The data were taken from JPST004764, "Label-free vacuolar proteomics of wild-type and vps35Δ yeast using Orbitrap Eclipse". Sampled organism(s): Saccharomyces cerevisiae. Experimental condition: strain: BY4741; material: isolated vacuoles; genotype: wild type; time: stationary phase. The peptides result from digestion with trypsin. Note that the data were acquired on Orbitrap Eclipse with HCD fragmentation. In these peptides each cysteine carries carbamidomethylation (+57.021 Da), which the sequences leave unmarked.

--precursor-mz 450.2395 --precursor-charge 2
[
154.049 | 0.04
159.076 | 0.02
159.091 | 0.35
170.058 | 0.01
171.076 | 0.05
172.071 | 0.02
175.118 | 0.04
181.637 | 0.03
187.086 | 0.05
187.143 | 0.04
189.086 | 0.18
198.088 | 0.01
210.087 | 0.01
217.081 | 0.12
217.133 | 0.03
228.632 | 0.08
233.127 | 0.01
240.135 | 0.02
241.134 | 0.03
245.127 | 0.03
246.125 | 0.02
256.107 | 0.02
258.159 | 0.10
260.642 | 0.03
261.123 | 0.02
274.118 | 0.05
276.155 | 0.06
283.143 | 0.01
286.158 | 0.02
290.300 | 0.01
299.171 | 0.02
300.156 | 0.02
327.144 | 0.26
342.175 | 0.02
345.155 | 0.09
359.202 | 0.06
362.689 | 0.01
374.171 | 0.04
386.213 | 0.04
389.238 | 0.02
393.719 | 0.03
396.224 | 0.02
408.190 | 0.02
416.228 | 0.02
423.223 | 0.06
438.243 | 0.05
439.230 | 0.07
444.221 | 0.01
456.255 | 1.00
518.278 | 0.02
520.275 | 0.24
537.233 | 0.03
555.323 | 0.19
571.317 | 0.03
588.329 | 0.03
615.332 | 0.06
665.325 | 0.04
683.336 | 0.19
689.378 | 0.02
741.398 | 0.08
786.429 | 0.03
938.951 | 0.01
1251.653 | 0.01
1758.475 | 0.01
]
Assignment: ASWVPPSR 99%
PTMs: none
Formula: C41H62N12O11
Cleavages seen: 5 of 7
Termini: one end was not made by the enzyme
Order not fixed by the main ion series: A1-S2, P6-S7
Peak assignments: y1 (175.118) | y3 (359.202) | y4 (456.255) | y4 2+ (228.632) | y5 (555.323) | y6 (741.398) | b2 (159.076) | b3 (345.155) | b4 (444.221) | y3-NH3 (342.175) | y4-H2O (438.243) | y4-NH3 (439.230) | y6-NH3 2+ (362.689) | b3-H2O (327.144) | a4 (416.228) | int SW-CO (246.125) | int SW-H2O (256.107) | int SW (274.118) | imm(W) (159.091)